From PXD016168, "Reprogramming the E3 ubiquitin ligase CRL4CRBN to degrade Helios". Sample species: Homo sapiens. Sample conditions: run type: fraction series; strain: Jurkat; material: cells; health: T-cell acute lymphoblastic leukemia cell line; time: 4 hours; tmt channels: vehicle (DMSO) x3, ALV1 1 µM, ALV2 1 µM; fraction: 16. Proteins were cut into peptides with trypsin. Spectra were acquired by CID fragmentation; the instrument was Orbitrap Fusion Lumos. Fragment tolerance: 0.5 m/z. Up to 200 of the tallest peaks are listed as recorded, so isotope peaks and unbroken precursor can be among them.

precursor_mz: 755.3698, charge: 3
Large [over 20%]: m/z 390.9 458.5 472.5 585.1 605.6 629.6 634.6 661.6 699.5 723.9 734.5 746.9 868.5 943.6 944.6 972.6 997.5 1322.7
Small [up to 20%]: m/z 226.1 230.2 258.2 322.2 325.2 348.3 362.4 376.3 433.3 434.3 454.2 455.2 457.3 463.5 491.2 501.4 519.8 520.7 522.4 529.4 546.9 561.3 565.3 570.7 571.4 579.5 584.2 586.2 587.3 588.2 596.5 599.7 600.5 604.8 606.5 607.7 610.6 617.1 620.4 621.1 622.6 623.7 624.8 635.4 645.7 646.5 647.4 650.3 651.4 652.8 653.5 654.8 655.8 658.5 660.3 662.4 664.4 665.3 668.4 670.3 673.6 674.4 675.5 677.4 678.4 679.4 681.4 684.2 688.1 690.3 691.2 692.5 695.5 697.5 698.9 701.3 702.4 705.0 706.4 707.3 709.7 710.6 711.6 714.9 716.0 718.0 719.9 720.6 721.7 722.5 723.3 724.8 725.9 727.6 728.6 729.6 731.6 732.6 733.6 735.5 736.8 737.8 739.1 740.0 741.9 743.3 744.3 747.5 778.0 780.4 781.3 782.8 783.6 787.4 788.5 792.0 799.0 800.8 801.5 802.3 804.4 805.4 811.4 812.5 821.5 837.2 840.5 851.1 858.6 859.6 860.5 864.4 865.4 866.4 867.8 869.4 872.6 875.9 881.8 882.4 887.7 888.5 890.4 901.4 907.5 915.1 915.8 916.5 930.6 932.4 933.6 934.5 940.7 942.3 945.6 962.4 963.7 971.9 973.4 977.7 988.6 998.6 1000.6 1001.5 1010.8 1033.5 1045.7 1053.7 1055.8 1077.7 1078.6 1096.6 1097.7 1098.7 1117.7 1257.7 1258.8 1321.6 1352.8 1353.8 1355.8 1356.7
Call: [+229.1629]-LNEHGYPQVEGFVQDM[+15.9949]R
ID confidence: 99%
Modifications: a TMT 6/10/11-plex tag on the N-terminus and oxidation on M16 | Calculated monoisotopic mass: 2263.0895 Da | Cleavages seen: 11 of 16
Fragment annotation: 322.2 is y2 | 362.4 is b4^2 | 390.9 is b5^2 | 457.3 is b2 | 472.5 is b6^2 | 565.3 is y4 | 585.1 is b8^2 | 634.6 is b9^2 | 661.6 is y11^2 | 664.4 is y5 | 698.9 is b10^2 | 706.4 is b4-NH3 | 707.3 is b4-NH3+i | 723.3 is b4 | 727.6 is b11^2 | 743.3 is y12^2 | 780.4 is b5 | 781.3 is b5+i | 811.4 is y6 | 868.5 is y7 | 943.6 is b6 | 944.6 is b6+i | 997.5 is y8 | 1096.6 is y9 | 1321.6 is y11